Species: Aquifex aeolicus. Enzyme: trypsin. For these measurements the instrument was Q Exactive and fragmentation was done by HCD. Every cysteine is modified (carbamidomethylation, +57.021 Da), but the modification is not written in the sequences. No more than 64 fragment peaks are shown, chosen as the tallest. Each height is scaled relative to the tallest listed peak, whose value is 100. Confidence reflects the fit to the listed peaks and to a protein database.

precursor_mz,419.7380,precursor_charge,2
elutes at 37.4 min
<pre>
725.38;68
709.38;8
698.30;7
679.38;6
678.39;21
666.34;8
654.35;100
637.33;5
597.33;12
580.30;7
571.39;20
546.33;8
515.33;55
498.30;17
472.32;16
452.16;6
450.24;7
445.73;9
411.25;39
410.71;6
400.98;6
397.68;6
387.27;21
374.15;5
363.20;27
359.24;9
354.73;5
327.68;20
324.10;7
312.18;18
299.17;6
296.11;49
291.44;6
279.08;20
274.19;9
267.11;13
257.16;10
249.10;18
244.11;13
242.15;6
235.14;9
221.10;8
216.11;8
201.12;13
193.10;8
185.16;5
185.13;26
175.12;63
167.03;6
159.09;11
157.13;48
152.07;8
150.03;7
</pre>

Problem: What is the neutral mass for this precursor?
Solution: It comes to 837.461 Da, via (m/z − 1.00728) × 2.

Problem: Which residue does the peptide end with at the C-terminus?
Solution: Arginine (R).

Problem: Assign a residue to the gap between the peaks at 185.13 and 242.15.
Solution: Between the peaks lies a gap of 57.02, matching glycine (G), for which the residue mass is 57.02.

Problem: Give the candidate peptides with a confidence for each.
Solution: LAGWVHR
Conf.: very high
Close rivals: -

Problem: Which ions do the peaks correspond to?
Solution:
- 157.13: a2
- 159.09: imm(W)
- 175.12: y1
- 185.13: b2
- 216.11: internal GW-CO
- 242.15: b3
- 244.11: internal GW
- 299.17: y4++
- 312.18: y2
- 327.68: y5++
- 363.20: y6++
- 411.25: y3
- 580.30: y4-NH3
- 597.33: y4
- 654.35: y5
- 725.38: y6

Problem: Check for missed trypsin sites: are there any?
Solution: None were missed.

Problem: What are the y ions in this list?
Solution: y1, y2, y3, y4, y5 and y6.

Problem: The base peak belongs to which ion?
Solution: The peak at m/z 654.35 comes from y5, that is, the last 5 residues (GWVHR), charge 1+.